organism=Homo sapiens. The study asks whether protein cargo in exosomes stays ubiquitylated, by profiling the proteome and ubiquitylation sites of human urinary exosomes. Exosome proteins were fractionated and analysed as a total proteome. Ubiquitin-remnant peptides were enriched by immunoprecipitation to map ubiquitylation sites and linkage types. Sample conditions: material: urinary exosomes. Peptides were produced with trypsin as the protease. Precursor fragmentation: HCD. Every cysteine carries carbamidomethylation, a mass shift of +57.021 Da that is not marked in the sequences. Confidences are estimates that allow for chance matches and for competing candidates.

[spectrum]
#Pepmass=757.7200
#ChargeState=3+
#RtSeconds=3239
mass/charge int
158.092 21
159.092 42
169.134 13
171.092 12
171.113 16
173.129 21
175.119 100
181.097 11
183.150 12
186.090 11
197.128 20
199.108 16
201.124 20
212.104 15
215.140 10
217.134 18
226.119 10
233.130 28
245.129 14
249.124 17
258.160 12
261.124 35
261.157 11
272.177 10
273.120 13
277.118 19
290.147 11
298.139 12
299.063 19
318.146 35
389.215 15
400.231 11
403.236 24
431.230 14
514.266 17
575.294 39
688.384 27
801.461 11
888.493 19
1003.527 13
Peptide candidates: {"YPTPYGITVFEN(deam)SIIWVDR": 0.95}
Theoretical neutral mass: 2270.1259 Da
Error: +5.4 ppm
Explained intensity: 74%
Organism: Homo sapiens
Precursor neutral mass: 2270.138 Da
Stretches of unproven order: Y1-P2, T3-E11
Peak assignments: 158.092 [y_1-NH3], 159.092 [imm W], 171.113 [GI internal], 173.129 [TV-CO internal], 175.119 [y_1], 181.097 [PT-H2O internal], 197.128 [IT-H2O internal], 199.108 [PT internal], 201.124 [TV internal], 215.140 [IT internal], 233.130 [a_2], 249.124 [FE-CO internal], 261.124 [b_2], 273.120 [y_2-NH3], 277.118 [FE internal], 290.147 [y_2], 318.146 [PYG internal], 389.215 [y_3], 431.230 [PYGI internal], 514.266 [IWVD internal], 575.294 [y_4], 688.384 [y_5], 801.461 [y_6], 888.493 [y_7], 1003.527 [y_8]